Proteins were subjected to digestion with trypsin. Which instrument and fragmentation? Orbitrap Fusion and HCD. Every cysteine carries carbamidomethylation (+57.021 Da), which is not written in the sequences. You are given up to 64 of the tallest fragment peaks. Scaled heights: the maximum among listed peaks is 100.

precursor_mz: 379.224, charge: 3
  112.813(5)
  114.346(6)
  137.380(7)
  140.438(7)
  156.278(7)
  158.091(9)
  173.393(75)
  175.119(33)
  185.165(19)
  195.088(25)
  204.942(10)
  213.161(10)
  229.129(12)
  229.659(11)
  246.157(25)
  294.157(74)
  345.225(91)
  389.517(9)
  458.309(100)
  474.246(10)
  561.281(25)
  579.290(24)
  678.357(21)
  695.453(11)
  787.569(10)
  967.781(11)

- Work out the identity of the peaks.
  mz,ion
175.119,y(1) +R
246.157,y(2) +A
345.225,y(3) +V
458.309,y(4) +L
229.659,y(4)++
195.088,b(2) +GH
294.157,b(3) +V
579.290,b(6) +PTS
678.357,b(7) +V
158.091,y(1)-NH3
229.129,y(2)-NH3
474.246,b(5)-H2O
561.281,b(6)-H2O
185.165,int(VL-CO)
213.161,int(VL)

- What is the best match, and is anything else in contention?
  - GHVPTSVLVAR, probability 99%

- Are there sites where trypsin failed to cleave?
  No missed cleavages.

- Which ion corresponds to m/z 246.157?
  For m/z 246.157, the assignment is y(2): the last 2 residues (AR), charge 1+.

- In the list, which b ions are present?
  b2, b3, b6 and b7.

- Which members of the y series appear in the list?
  y1, y2, y3 and y4.